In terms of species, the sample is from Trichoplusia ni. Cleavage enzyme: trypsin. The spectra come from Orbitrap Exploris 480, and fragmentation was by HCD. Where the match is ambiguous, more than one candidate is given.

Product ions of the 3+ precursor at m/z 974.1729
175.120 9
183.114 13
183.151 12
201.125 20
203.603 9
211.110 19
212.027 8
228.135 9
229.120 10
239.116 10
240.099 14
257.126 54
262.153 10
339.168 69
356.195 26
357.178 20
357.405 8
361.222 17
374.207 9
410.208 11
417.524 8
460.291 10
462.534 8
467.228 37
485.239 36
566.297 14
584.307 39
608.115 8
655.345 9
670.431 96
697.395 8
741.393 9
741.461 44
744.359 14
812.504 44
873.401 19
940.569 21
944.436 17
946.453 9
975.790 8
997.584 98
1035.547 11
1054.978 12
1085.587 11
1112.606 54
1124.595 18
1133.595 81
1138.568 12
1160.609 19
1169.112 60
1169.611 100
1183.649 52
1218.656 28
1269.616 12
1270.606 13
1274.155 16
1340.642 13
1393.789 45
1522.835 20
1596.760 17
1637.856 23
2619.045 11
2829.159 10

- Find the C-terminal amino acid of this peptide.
  R, arginine.

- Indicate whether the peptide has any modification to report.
  Yes. Present: deamidation on N18.

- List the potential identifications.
  * EVQQVAPTNTSKDEPIAN(+0.98)GQAAPIVVSR (99%)

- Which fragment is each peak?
  y23++ isotope = 1169.61; y10 = 997.58; y6 = 670.43; y22++ = 1133.60; b3-H2O = 339.17; y23++ = 1169.11; internal QQ = 257.13; y11 = 1112.61; y12 = 1183.65; y14 = 1393.79; y7 = 741.46; y8 = 812.50; b5 = 584.31; b4-H2O = 467.23; b4 = 485.24; y24++ = 1218.66; internal VQQ = 356.20; y16 = 1637.86; y9 = 940.57; a2 = 201.13; b3 = 357.18; y15 = 1522.84; y23-NH3++ = 1160.61; b2-H2O = 211.11; y22-H2O++ = 1124.60; y3 = 361.22; y25-NH3++ = 1274.16; b5-H2O = 566.30; y4 = 460.29; b2 = 229.12; y2 = 262.15; y1 = 175.12; internal VQ = 228.14; b6 = 655.35; y14++ = 697.40

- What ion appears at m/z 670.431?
  What appears at m/z 670.431 is y6, namely the last 6 residues (PIVVSR), charge 1+.